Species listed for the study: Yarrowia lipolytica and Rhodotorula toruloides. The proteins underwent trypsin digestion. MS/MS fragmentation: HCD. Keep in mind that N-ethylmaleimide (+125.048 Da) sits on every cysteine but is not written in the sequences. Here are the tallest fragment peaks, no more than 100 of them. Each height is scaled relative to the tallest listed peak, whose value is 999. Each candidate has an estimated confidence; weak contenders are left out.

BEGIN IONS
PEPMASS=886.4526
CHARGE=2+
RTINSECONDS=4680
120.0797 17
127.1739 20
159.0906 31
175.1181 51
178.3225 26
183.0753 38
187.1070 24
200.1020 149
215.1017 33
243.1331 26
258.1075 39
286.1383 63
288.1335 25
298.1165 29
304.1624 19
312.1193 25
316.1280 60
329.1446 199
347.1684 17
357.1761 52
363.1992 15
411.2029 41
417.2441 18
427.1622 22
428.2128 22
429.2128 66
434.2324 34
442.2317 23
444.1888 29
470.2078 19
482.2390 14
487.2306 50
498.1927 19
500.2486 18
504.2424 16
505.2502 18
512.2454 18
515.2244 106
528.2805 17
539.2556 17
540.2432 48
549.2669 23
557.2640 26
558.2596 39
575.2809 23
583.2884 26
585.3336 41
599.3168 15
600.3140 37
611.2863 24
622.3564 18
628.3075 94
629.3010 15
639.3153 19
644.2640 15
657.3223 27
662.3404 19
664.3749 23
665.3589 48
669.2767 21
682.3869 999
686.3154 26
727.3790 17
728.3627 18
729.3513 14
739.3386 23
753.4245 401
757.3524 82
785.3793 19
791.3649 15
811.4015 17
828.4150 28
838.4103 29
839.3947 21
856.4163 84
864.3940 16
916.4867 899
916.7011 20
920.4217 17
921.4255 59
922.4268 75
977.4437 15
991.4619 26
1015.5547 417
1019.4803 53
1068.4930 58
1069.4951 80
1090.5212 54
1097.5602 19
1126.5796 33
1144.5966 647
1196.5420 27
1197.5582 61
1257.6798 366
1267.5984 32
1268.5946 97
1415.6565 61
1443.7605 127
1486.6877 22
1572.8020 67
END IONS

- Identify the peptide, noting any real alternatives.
  AQEWLEVYAPPALER (prob. 99%)

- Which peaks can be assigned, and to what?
  175.1181  y1
304.1624  y2
417.2441  y3
585.3336  y5
682.3869  y6
753.4245  y7
916.4867  y8
1015.5547  y9
1144.5966  y10
1257.6798  y11
1443.7605  y12
1572.8020  y13
200.1020  b2
329.1446  b3
515.2244  b4
628.3075  b5
757.3524  b6
856.4163  b7
1019.4803  b8
1090.5212  b9
664.3749  y6-H2O
665.3589  y6-NH3
1126.5796  y10-H2O
183.0753  b2-NH3
312.1193  b3-NH3
498.1927  b4-NH3
611.2863  b5-NH3
739.3386  b6-H2O
838.4103  b7-H2O
839.3947  b7-NH3
1267.5984  b11-NH3
487.2306  a4
600.3140  a5
729.3513  a6
243.1331  internal LE
258.1075  internal QE
288.1335  internal EW-CO
298.1165  internal EW-H2O
316.1280  internal EW
411.2029  internal EWL-H2O
429.2128  internal EWL
444.1888  internal QEW
528.2805  internal WLEV
159.0906  imm W
Likely interfering peptide: DVAAFAQFGSDLDASTR, charge 2, m/z 885.92; its peaks: b2 215.1017, b3 286.1383, b4 357.1761, y3 363.1992, y4 434.2324, b5 504.2424, b6 575.2809, y6 662.3404, y9 921.4255, y10 1068.4930